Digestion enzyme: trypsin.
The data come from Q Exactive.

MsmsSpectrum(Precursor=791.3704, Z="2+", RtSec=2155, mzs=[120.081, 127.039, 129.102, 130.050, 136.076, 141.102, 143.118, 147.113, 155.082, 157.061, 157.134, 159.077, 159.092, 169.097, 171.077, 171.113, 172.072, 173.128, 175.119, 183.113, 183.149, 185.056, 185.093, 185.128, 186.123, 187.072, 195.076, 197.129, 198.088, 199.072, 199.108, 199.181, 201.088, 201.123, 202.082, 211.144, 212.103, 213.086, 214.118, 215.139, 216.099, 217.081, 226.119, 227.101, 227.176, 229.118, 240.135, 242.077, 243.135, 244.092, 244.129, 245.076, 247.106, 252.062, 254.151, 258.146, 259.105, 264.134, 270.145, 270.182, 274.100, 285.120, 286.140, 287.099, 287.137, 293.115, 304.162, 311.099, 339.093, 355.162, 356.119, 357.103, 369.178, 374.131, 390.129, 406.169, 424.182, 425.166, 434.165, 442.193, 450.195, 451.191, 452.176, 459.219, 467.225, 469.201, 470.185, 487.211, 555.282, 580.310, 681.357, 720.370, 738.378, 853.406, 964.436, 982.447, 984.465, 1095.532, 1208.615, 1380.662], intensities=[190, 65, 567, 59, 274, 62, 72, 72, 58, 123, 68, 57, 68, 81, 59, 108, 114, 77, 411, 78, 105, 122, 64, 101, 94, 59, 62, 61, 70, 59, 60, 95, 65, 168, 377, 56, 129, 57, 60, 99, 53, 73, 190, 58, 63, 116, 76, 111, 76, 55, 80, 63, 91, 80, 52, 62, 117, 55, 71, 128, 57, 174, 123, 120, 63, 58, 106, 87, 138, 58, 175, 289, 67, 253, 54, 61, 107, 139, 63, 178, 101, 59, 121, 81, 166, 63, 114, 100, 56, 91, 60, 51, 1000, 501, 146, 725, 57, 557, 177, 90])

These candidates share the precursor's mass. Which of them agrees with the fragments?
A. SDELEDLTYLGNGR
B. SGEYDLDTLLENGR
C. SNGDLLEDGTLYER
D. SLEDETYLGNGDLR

SNGDLLEDGTLYER, labeled C.

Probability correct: 0.99
Fragment assignments:
- 136.08: Imm-Y
- 159.08: GT internal
- 172.07: NG internal
- 175.12: y1
- 185.06: b2-NH3
- 197.13: TL-H2O internal
- 199.18: LL-CO internal
- 201.12: DL-CO internal
- 202.08: b2
- 215.14: TL internal
- 217.08: ED-CO internal
- 227.18: LL internal
- 229.12: DL internal
- 242.08: b3-NH3
- 243.14: LE internal
- 245.08: ED internal
- 259.11: b3
- 286.14: GDL internal
- 287.10: NGD internal
- 287.14: y2-NH3
- 293.12: YE internal
- 304.16: y2
- 356.12: b4-H2O
- 357.10: b4-NH3
- 374.13: b4
- 450.20: y3-NH3
- 459.22: a5
- 467.23: y3
- 469.20: b5-H2O
- 470.19: b5-NH3
- 487.21: b5
- 580.31: y4
- 681.36: y5
- 720.37: y6-H2O
- 738.38: y6
- 853.41: y7
- 964.44: y8-H2O
- 982.45: y8
- 1095.53: y9
- 1208.62: y10
- 1380.66: y12